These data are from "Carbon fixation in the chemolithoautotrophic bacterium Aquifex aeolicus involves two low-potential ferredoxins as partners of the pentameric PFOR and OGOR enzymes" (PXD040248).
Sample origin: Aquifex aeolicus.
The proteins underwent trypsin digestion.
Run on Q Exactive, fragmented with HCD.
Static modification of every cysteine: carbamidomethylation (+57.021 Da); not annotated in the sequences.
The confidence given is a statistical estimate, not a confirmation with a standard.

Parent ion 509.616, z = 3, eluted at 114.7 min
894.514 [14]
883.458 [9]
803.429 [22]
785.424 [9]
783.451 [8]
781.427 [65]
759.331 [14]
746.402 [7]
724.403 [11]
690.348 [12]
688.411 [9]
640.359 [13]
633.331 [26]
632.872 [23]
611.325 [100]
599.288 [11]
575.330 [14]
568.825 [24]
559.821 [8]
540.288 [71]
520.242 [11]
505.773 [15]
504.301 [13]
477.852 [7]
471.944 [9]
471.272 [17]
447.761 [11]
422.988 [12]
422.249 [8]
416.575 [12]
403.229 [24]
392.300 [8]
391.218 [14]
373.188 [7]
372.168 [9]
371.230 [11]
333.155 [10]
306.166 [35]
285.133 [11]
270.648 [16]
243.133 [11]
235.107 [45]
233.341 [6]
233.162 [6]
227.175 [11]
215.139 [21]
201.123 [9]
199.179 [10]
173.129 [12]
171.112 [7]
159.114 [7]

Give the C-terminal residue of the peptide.
E (glutamate).

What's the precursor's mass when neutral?
By the relation M = (m/z − 1.00728) × 3, M is 1525.826 Da.

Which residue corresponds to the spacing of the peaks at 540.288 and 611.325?
The residue mass of alanine (A) is 71.037, which matches the gap of 71.037.

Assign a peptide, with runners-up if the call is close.
DFKELIGIAHRVE 0.99

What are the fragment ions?
171.112 (int. IG); 199.179 (int. LI-28); 215.139 (int. EL-28); 227.175 (int. LI); 235.107 (a2); 243.133 (int. EL); 270.648 (y4^2); 306.166 (y5^2); 371.230 (int. KEL); 373.188 (b3-18); 391.218 (y7^2); 403.229 (y3); 422.249 (y11^3); 447.761 (y8^2); 471.272 (y12^3); 504.301 (y9^2); 520.242 (b4); 540.288 (y4); 559.821 (y10-18^2); 568.825 (y10^2); 611.325 (y5); 632.872 (y11^2); 724.403 (y6); 746.402 (b6); 781.427 (y7); 785.424 (b7-18); 803.429 (b7); 894.514 (y8)